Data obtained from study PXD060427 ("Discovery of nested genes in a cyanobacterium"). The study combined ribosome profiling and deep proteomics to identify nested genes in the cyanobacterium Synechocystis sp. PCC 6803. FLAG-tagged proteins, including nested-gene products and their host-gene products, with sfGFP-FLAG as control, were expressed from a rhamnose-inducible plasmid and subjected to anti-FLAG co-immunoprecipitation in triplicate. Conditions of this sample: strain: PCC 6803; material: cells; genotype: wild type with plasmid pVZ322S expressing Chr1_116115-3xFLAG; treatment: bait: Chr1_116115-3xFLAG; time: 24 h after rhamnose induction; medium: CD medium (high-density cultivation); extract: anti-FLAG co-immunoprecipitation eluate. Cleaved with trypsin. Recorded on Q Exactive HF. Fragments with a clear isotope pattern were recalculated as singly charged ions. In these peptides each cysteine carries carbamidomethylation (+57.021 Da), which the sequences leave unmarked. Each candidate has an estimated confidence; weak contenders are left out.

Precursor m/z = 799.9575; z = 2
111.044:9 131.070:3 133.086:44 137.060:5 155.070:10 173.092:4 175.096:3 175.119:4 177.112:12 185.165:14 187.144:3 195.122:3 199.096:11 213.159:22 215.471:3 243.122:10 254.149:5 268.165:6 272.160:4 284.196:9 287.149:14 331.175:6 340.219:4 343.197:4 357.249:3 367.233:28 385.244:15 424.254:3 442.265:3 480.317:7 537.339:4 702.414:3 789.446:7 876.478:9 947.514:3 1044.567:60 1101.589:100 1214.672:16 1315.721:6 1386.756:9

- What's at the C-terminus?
  Arginine, written R.

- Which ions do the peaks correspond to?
  175.119 -> y1+; 702.414 -> y6+; 789.446 -> y7+; 876.478 -> y8+; 947.514 -> y9+; 1044.567 -> y10+; 1101.589 -> y11+; 1214.672 -> y12+; 1315.721 -> y13+; 1386.756 -> y14+; 213.159 -> b2+; 284.196 -> b3+; 385.244 -> b4+; 367.233 -> b4-H2O+; 480.317 -> b5-H2O+; 537.339 -> b6-H2O+; 185.165 -> a2+; 357.249 -> a4+; 173.092 -> int. AT; 254.149 -> int. VAT-H2O; 268.165 -> int. IGP; 272.160 -> int. VAT; 343.197 -> int. ATIG

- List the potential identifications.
  IVATIGPASSSVEVIR 99%

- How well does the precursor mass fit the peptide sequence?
  theoretical_mz=799.9592; error=-2.2 ppm.

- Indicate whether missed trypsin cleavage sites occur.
  No, none.

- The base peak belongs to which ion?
  Peak at m/z 1101.589, assigned y11+: the last 11 residues (GPASSSVEVIR), charge 1+.

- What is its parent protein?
  Pyruvate kinase 1 (pyk1, Q55863), residues 20 to 35.